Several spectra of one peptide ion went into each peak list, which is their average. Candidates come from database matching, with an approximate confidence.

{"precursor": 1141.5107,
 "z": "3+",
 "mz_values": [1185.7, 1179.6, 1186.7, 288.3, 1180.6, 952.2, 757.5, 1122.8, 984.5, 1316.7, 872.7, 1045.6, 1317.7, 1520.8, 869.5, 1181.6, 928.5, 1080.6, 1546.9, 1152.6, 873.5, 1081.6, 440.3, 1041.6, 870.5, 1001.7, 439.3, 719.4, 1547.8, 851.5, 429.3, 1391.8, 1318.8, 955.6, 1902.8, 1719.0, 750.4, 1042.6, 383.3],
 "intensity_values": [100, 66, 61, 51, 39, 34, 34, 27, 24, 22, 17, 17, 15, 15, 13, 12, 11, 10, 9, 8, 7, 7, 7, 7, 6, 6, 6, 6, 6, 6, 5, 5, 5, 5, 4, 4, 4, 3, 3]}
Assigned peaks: 288.3 is y2 | 757.5 is y7 | 1001.7 is y9 | 1185.7 is y11 | 1316.7 is y12 | 1546.9 is y14 | 1902.8 is y18 | 952.2 is y18++ | 1122.8 is y21++ | 869.5 is b8 | 1080.6 is b10 | 1179.6 is b11 | 1391.8 is b13 | 1520.8 is b14 | 984.5 is y9-NH3 | 750.4 is b7-H2O | 851.5 is b8-H2O | 955.6 is a9 | 872.7 is y8 or b17-H2O++ | 870.5 is b8 13C | 1081.6 is b10 13C | 1180.6 is b11 13C | 1186.7 is y11 13C | 1317.7 is y12 13C | 1547.8 is y14 13C
Sequences that fit:
1) SETLAHETNPVPDEPGSDTEMPSEDSPAVDIR, high, 90%
Molecular formula: C141H220N38O59S

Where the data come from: The sample is from Zea mays. The data were collected using HCD fragmentation. Fragment tolerance: 0.5 m/z.